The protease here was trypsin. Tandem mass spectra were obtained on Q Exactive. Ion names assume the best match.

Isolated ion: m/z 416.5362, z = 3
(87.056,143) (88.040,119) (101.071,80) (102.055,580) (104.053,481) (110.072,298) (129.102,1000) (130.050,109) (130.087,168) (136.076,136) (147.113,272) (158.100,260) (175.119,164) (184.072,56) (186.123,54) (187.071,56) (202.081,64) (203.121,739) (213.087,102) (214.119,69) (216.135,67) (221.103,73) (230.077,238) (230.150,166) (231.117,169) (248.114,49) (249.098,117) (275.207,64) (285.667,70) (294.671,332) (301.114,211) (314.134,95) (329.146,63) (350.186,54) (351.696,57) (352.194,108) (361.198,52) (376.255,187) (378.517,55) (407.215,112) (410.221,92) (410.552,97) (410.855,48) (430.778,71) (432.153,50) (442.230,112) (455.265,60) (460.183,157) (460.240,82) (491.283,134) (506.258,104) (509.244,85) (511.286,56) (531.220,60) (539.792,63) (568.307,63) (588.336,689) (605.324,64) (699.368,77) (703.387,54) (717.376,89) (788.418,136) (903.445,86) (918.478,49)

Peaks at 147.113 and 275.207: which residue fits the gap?
Measured gap 128.094 versus residue mass 128.095: a match to lysine (K).

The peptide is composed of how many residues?
11 residues in total.

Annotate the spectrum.
  147.11 y1 +K
  275.21 y2 +K
  376.26 y3 +T
  491.28 y4 +D
  588.34 y5 +P
  294.67 y5(2+)
  717.38 y6 +E
  788.42 y7 +A
  903.45 y8 +D
  509.24 y9(2+) +N
  231.12 b2 +MV
  460.18 b4 +ND
  531.22 b5 +A
  129.10 y1-H2O
  130.09 y1-NH3
  285.67 y5-H2O(2+)
  699.37 y6-H2O
  350.19 y6-H2O(2+)
  203.12 a2
  410.86 precursor-NH3(3+)
  186.12 internal VN-CO
  187.07 internal DA
  202.08 internal ND-CO
  213.09 internal PD
  214.12 internal VN
  230.08 internal ND
  230.15 internal TK
  301.11 internal NDA
  314.13 internal PDT
  329.15 internal VND
  442.23 internal PDTK
  87.06 immonium N
  88.04 immonium D
  102.06 immonium E
  104.05 immonium M

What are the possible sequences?
1) MVNDAEPDTKK	confident

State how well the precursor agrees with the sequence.
theoretical_mz=416.5361; error=+0.3 ppm.

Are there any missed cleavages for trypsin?
No cut occurred after K10, so the count is 1.

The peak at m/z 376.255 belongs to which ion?
You are looking at y3 at m/z 376.255, which corresponds to the last 3 residues (TKK), charge 1+.